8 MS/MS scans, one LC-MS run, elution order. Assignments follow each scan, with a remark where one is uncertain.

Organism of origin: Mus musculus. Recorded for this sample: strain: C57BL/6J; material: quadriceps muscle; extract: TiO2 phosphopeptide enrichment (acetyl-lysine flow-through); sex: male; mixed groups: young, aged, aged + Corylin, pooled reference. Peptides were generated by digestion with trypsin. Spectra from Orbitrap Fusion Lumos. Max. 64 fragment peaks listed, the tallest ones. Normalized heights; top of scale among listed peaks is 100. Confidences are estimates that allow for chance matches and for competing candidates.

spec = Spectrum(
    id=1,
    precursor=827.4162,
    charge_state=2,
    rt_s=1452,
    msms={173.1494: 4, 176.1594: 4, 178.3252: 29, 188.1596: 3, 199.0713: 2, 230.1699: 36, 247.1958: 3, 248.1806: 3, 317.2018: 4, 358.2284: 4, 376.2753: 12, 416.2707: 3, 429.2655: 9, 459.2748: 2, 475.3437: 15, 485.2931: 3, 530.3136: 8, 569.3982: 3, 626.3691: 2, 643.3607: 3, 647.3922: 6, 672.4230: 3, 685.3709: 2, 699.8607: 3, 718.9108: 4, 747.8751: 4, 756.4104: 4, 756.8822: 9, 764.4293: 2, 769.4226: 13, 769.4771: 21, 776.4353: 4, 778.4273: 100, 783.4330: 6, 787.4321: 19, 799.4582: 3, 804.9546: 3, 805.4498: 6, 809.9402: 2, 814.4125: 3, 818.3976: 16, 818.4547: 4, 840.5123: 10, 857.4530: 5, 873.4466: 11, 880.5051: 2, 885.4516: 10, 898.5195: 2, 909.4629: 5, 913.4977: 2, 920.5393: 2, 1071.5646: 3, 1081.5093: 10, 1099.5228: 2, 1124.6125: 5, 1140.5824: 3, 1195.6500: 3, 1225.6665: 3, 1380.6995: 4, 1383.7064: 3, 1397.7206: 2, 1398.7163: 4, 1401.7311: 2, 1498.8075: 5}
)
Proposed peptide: (tmt)-SVS(ph)ASHEGDVK(tmt)
Estimated probability: 95%
Fragment annotation: 376.2753 is y1, 475.3437 is y2, 647.3922 is y4, 776.4353 is y5, 913.4977 is y6, 1071.5646 is y8, 317.2018 is b1, 416.2707 is b2, 1140.5824 is y9-H3PO4, 485.2931 is b3-H3PO4, 643.3607 is b5-H3PO4, 909.4629 is b7-H3PO4, 1081.5093 is b9-H3PO4, 778.4273 is prec-H3PO4^2, 230.1699 is whole tag

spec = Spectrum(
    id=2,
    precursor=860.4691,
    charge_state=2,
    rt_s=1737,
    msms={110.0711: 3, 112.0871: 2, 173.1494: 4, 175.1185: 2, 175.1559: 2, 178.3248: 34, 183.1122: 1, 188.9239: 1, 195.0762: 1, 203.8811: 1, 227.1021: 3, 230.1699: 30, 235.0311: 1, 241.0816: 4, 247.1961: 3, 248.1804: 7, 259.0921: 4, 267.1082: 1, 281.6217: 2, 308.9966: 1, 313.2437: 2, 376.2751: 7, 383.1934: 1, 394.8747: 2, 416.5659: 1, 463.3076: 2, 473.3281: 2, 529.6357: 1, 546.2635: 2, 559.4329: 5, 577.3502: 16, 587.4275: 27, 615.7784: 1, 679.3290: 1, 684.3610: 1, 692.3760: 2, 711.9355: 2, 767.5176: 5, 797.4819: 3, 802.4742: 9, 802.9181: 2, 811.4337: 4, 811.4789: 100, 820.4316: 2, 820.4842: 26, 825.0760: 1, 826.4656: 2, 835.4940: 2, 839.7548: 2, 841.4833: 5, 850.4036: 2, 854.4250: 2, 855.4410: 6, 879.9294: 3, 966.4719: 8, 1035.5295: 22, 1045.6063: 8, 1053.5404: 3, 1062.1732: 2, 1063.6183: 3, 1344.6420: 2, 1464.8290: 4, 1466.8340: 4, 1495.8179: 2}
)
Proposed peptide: (tmt)-K(tmt)PT(ph)YDGGSK(tmt)
Estimated probability: 99%
Fragment annotation: 376.2751 is y1, 463.3076 is y2, 577.3502 is y4, 692.3760 is y5, 855.4410 is y6, 587.4275 is b1, 1035.5295 is y8-H3PO4, 767.5176 is b3-H3PO4, 1045.6063 is b5-H3PO4, 559.4329 is a1, 811.4789 is prec-H3PO4^2, 230.1699 is whole tag

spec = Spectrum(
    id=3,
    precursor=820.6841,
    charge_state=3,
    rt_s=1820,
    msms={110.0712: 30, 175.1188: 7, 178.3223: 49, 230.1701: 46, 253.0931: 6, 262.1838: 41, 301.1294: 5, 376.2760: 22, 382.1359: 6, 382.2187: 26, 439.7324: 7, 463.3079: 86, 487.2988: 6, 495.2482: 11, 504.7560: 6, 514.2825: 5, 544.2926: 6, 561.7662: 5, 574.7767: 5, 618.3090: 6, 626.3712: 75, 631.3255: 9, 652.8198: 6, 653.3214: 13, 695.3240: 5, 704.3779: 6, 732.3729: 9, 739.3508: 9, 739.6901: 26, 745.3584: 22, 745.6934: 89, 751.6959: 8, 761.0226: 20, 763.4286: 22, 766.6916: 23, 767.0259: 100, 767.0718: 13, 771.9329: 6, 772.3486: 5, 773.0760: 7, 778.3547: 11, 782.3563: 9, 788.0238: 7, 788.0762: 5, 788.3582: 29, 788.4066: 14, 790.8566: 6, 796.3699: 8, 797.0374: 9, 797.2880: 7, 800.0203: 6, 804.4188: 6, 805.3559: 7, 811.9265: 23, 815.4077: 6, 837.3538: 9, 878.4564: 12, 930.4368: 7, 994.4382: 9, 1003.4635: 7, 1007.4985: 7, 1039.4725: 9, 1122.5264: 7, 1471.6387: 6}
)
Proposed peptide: (tmt)-M(ox)GSSSTM(ox)DS(ph)LDEDHYSK(tmt)
Estimated probability: 98%
Fragment annotation: 376.2760 is y1, 463.3079 is y2, 626.3712 is y3, 763.4286 is y4, 382.2187 is y4^2, 878.4564 is y5, 439.7324 is y5^2, 1007.4985 is y6, 1122.5264 is y7, 561.7662 is y7^2, 618.3090 is y8^2, 695.3240 is b5, 796.3699 is b6, 495.2482 is y6-H2O^2, 652.8198 is y9-H3PO4^2, 544.2926 is b4-CH4SO, 631.3255 is b5-CH4SO, 732.3729 is b6-CH4SO, 778.3547 is b6-H2O, 994.4382 is b8-CH4SO, 788.0238 is prec-H3PO4^3, 382.1359 is internal EDH, 110.0712 is H immonium, 230.1701 is whole tag

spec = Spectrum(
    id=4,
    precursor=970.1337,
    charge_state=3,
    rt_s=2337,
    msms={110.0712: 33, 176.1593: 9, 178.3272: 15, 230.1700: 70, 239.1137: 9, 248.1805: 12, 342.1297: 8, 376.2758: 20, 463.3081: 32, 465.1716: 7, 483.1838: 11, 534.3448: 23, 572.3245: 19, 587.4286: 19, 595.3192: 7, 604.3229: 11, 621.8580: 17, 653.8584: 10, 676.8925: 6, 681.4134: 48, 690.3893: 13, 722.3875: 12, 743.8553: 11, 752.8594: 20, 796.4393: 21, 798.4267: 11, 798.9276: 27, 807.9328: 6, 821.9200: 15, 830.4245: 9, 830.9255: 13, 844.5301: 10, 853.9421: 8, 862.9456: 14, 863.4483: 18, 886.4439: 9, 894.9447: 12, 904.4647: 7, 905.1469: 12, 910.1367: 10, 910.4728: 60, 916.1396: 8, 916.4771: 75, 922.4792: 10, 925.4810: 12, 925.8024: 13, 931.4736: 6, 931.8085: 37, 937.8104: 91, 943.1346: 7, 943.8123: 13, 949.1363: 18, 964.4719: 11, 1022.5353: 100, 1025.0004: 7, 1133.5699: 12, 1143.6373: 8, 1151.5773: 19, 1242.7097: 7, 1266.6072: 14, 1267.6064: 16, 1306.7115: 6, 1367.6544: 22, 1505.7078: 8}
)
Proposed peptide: (tmt)-K(tmt)TS(ph)SM(ox)SEVHTDEPEDFASK(tmt)
Estimated probability: 30%
Other possibilities: (tmt)-K(tmt)TSS(ph)M(ox)SEVHTDEPEDFASK(tmt), probability 30%; (tmt)-K(tmt)TSSM(ox)S(ph)EVHTDEPEDFASK(tmt), probability 20%; (tmt)-K(tmt)T(ph)SSM(ox)SEVHTDEPEDFASK(tmt), probability 10%
Same sequence; the site is what is uncertain.
Fragment annotation (best match): 376.2758 is y1, 463.3081 is y2, 534.3448 is y3, 681.4134 is y4, 796.4393 is y5, 925.4810 is y6, 1022.5353 is y7, 1151.5773 is y8, 1266.6072 is y9, 1367.6544 is y10, 752.8594 is y11^2, 587.4286 is b1, 1133.5699 is y8-H2O, 743.8553 is y11-H2O^2, 844.5301 is b4-H3PO4, 604.3229 is b7-H3PO4^2, 1306.7115 is b8-H3PO4, 653.8584 is b8-H3PO4^2, 722.3875 is b9-H3PO4^2, 830.4245 is b11-H3PO4^2, 894.9447 is b12-H3PO4^2, 342.1297 is internal DEP, 483.1838 is internal HTDE, 110.0712 is H immonium, 230.1700 is whole tag, 830.9255 is b11-H3PO4^2 13C, 1267.6064 is y9 13C

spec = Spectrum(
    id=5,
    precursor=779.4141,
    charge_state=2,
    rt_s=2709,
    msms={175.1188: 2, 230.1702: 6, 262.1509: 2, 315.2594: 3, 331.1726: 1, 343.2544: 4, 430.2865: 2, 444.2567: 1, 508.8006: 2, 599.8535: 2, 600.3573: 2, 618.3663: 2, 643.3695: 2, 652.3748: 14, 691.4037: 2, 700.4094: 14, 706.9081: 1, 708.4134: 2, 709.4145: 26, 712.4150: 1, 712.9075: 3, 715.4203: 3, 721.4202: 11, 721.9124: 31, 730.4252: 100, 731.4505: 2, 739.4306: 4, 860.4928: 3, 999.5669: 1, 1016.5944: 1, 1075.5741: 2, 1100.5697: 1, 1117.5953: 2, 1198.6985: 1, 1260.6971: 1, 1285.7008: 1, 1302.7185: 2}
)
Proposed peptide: (tmt)-LSSTLERLS(ph)SR
Estimated probability: 99%
Fragment annotation: 175.1188 is y1, 262.1509 is y2, 343.2544 is b1, 430.2865 is b2, 618.3663 is b4, 731.4505 is b5, 860.4928 is b6, 1016.5944 is b7, 508.8006 is b7^2, 331.1726 is y3-H3PO4, 444.2567 is y4-H3PO4, 1117.5953 is y10-H3PO4, 600.3573 is b4-H2O, 999.5669 is b7-NH3, 1198.6985 is b9-H3PO4, 599.8535 is b9-H3PO4^2, 643.3695 is b10-H3PO4^2, 315.2594 is a1, 730.4252 is prec-H3PO4^2, 230.1702 is whole tag

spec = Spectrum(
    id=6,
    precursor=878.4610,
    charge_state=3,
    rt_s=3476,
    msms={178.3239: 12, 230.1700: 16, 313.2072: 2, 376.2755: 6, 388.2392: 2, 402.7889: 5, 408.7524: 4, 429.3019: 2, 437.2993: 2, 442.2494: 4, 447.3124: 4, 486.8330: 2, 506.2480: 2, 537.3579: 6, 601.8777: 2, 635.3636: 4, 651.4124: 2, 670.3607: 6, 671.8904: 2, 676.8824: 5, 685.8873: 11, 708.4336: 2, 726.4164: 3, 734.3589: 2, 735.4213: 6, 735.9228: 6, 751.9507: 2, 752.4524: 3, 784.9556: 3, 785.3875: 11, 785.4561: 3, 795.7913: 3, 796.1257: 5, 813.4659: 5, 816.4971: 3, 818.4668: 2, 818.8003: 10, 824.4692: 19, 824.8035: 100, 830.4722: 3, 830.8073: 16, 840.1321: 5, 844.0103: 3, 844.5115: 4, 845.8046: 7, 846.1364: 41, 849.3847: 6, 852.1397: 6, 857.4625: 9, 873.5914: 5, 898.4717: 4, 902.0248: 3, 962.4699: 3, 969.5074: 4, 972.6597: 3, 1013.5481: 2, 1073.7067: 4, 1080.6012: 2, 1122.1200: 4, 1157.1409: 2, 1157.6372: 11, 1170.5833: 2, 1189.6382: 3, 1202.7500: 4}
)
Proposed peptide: (tmt)-M(ox)EIDDLASNVETVS(ph)K(tmt)AK(tmt)
Estimated probability: 99%
Fragment annotation: 376.2755 is y1, 447.3124 is y2, 402.7889 is y3^2, 506.2480 is b2, 734.3589 is b4, 849.3847 is b5, 962.4699 is b6, 429.3019 is y2-H2O, 873.5914 is y4-H3PO4, 437.2993 is y4-H3PO4^2, 972.6597 is y5-H3PO4, 486.8330 is y5-H3PO4^2, 1073.7067 is y6-H3PO4, 537.3579 is y6-H3PO4^2, 1202.7500 is y7-H3PO4, 601.8777 is y7-H3PO4^2, 651.4124 is y8-H3PO4^2, 708.4336 is y9-H3PO4^2, 751.9507 is y10-H3PO4^2, 844.0103 is y12-H3PO4^2, 442.2494 is b2-CH4SO, 670.3607 is b4-CH4SO, 785.3875 is b5-CH4SO, 898.4717 is b6-CH4SO, 969.5074 is b7-CH4SO, 1170.5833 is b9-CH4SO, 845.8046 is prec-H3PO4^3, 230.1700 is whole tag, 752.4524 is y10-H3PO4^2 13C, 844.5115 is y12-H3PO4^2 13C

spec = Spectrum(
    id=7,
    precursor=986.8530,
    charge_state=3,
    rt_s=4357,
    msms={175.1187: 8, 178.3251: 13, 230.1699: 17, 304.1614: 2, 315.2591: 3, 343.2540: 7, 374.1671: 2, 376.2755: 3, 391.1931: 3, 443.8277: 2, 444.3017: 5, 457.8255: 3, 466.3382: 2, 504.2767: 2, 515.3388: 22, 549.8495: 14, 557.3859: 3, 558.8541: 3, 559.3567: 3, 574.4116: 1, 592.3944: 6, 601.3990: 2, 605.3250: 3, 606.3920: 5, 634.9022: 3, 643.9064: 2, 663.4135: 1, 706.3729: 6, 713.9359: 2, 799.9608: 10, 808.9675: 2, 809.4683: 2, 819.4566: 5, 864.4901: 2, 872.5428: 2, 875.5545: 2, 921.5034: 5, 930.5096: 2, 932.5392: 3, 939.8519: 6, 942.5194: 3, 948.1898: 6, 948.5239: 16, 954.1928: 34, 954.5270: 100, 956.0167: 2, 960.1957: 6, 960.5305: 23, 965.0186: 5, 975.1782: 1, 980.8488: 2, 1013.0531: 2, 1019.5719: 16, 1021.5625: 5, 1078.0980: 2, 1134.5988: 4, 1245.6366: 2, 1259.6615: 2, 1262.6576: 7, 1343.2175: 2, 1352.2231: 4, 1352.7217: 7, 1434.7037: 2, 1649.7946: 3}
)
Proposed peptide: (tmt)-LTLK(tmt)DS(ph)IGGTGDQDSLLTTLSER
Estimated probability: 99%
Fragment annotation: 175.1187 is y1, 304.1614 is y2, 391.1931 is y3, 504.2767 is y4, 605.3250 is y5, 706.3729 is y6, 819.4566 is y7, 932.5392 is y8, 1019.5719 is y9, 1134.5988 is y10, 1262.6576 is y11, 1434.7037 is y13, 1649.7946 is y16, 343.2540 is b1, 444.3017 is b2, 557.3859 is b3, 457.8255 is b4^2, 515.3388 is b5^2, 374.1671 is y3-NH3, 1245.6366 is y11-NH3, 1259.6615 is y22-H3PO4^2, 549.8495 is b6-H3PO4^2, 606.3920 is b7-H3PO4^2, 634.9022 is b8-H3PO4^2, 663.4135 is b9-H3PO4^2, 713.9359 is b10-H3PO4^2, 799.9608 is b12-H3PO4^2, 921.5034 is b14-H3PO4^2, 965.0186 is b15-H3PO4^2, 1021.5625 is b16-H3PO4^2, 1078.0980 is b17-H3PO4^2, 315.2591 is a1, 954.1928 is prec-H3PO4^3, 980.8488 is prec-H2O^3, 230.1699 is whole tag, 954.5270 is prec-H3PO4^3 13C

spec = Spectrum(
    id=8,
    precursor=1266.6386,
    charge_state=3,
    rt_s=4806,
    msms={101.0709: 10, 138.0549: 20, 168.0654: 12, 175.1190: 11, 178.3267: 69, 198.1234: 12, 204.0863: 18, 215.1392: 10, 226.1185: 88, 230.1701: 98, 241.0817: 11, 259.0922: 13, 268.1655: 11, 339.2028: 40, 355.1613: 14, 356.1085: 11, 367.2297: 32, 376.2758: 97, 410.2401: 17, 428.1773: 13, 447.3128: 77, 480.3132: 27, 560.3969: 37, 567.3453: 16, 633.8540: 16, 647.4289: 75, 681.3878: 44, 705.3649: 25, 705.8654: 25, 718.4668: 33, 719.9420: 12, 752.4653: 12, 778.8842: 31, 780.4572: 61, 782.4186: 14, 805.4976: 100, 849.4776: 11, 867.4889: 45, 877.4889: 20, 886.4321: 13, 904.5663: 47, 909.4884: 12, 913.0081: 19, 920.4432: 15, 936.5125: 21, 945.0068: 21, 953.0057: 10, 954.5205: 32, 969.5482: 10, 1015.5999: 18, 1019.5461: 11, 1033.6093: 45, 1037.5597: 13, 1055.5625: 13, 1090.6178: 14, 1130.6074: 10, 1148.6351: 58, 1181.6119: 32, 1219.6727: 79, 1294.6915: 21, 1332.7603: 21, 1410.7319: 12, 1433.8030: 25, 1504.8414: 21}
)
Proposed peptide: (tmt)-HLSNVSSTGS(ph)IDM(ox)VDSPQLATLADEVSASLAK(tmt)
Estimated probability: 95%
Fragment annotation: 376.2758 is y1, 447.3128 is y2, 560.3969 is y3, 647.4289 is y4, 718.4668 is y5, 805.4976 is y6, 904.5663 is y7, 1033.6093 is y8, 1148.6351 is y9, 1219.6727 is y10, 1332.7603 is y11, 1433.8030 is y12, 1504.8414 is y13, 367.2297 is b1, 480.3132 is b2, 567.3453 is b3, 681.3878 is b4, 780.4572 is b5, 867.4889 is b6, 954.5205 is b7, 1055.5625 is b8, 1015.5999 is y8-H2O, 849.4776 is b6-H2O, 936.5125 is b7-H2O, 1037.5597 is b8-H2O, 1181.6119 is b10-H3PO4, 1294.6915 is b11-H3PO4, 705.3649 is b12-H3PO4^2, 778.8842 is b13-H3PO4^2, 752.4653 is a5, 198.1234 is internal PQ-CO, 215.1392 is internal TL, 226.1185 is internal PQ, 339.2028 is internal PQL, 410.2401 is internal PQLA, 428.1773 is internal DSPQ, 101.0709 is Q immonium, 230.1701 is whole tag, 705.8654 is b12-H3PO4^2 13C